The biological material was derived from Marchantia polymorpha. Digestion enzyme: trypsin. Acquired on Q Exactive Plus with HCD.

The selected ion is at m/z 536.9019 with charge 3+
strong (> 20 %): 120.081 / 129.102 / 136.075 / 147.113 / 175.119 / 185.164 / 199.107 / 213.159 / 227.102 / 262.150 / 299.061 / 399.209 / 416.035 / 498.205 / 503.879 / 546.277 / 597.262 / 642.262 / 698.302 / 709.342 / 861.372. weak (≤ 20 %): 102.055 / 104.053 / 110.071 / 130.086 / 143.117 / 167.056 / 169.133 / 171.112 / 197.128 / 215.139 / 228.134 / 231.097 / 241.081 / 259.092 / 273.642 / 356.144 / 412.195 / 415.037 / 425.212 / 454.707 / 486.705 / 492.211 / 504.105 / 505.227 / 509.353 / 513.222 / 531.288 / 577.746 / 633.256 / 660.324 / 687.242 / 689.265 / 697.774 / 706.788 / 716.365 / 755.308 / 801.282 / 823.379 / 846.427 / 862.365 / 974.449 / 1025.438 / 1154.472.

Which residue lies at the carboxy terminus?
Arginine, written R.

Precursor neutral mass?
It comes to 1607.684 Da, via (m/z − 1.00728) × 3.

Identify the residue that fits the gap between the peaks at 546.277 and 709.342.
The gap comes to 163.065. The residue that fits is tyrosine (Y), residue mass 163.063.

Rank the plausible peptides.
  VPEEESDNYFHSR - 0.99

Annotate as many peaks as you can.
175.119	y1
262.150	y2
399.209	y3
546.277	y4
273.642	y4 2+
709.342	y5
823.379	y6
412.195	y6 2+
1025.438	y8
513.222	y8 2+
1154.472	y9
577.746	y9 2+
642.262	y10 2+
706.788	y11 2+
755.308	y12 2+
503.879	y12 3+
197.128	b2
633.256	y10-H2O 2+
169.133	a2
356.144	int(PEE)
687.242	int(PEEESD)
102.055	E immonium
110.071	H immonium
120.081	F immonium
136.075	Y immonium